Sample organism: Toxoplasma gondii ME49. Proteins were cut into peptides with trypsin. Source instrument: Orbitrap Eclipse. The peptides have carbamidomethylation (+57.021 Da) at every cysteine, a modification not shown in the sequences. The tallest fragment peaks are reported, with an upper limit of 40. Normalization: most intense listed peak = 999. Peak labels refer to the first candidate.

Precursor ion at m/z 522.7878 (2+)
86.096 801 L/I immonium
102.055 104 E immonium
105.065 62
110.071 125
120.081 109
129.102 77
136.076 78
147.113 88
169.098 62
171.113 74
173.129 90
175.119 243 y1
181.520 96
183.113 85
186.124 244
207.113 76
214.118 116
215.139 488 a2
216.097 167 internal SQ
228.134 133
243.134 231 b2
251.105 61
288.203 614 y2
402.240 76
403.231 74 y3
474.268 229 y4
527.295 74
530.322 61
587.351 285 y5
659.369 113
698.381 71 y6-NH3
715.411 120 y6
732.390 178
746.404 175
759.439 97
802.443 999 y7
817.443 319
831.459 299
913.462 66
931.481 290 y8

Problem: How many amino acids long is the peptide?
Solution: It contains 9 residues.

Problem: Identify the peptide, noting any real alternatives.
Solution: LESQLADLR
Match confidence: 99%

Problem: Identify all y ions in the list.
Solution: y1, y2, y3, y4, y5, y6, y7 and y8.

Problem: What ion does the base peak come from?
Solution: That's y7 at m/z 802.443, in other words the last 7 residues (SQLADLR), charge 1+.